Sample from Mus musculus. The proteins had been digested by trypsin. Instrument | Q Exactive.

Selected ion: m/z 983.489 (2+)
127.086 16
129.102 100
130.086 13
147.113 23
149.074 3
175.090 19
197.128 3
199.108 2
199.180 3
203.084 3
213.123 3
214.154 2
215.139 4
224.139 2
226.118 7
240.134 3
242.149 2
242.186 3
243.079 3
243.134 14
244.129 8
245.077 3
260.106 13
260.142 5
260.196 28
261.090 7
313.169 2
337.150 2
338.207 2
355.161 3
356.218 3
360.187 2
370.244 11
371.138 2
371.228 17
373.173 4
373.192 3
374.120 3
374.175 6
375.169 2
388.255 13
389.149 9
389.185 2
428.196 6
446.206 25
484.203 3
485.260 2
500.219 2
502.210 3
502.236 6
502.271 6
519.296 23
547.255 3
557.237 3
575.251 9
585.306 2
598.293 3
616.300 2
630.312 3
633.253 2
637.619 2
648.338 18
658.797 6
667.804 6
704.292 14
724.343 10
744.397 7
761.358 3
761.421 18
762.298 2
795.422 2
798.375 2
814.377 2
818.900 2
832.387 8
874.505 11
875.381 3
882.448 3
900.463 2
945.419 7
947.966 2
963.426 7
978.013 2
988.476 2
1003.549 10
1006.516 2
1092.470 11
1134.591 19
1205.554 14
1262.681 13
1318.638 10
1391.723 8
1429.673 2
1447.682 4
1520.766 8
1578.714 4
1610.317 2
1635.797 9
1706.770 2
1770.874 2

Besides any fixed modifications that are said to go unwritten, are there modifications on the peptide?
None.

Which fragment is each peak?
  147.113 y1 +K
  260.196 y2 +L
  388.255 y3 +Q
  519.296 y4 +M
  648.338 y5 +E
  761.421 y6 +L
  874.505 y7 +I
  1003.549 y8 +E
  1134.591 y9 +M
  1262.681 y10 +K
  1391.723 y11 +E
  1520.766 y12 +E
  1635.797 y13 +D
  882.448 y14++ +K
  947.966 y15++ +M
  203.084 b2 +AM
  446.206 b4 +KD
  575.251 b5 +E
  704.292 b6 +E
  832.387 b7 +K
  963.426 b8 +M
  1092.470 b9 +E
  1205.554 b10 +I
  1318.638 b11 +L
  1447.682 b12 +E
  724.343 b12++
  1578.714 b13 +M
  1706.770 b14 +Q
  129.102 y1-H2O
  130.086 y1-NH3
  242.186 y2-H2O
  370.244 y3-H2O
  371.228 y3-NH3
  744.397 y6-NH3
  313.169 b3-H2O
  428.196 b4-H2O
  557.237 b5-H2O
  814.377 b7-H2O
  945.419 b8-H2O
  1429.673 b12-H2O
  175.090 a2
  547.255 a5
  214.154 int(QL-CO)
  215.139 int(EI-CO)
  242.149 int(QL)
  243.079 int(ME-H2O)
  243.134 int(EI)
  244.129 int(KD)
  245.077 int(DE)
  260.106 int(MQ)
  260.142 int(MK)
  261.090 int(ME)
  338.207 int(EIL-H2O)
  355.161 int(KDE-H2O)
  356.218 int(EIL)
  371.138 int(EMQ-H2O)
  373.173 int(KDE)
  373.192 int(MQL)
  374.120 int(DEE)
  374.175 int(MEI)
  375.169 int(MKD)
  389.149 int(EMQ)
  389.185 int(EKM)
  485.260 int(EILE)
  502.210 int(KDEE)
  502.236 int(LEMQ)
  502.271 int(KMEI)

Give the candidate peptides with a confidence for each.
{"AMKDEEKMEILEMQLK": 0.99}

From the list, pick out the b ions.
b2, b4, b5, b6, b7, b8, b9, b10, b11, b12, b13 and b14.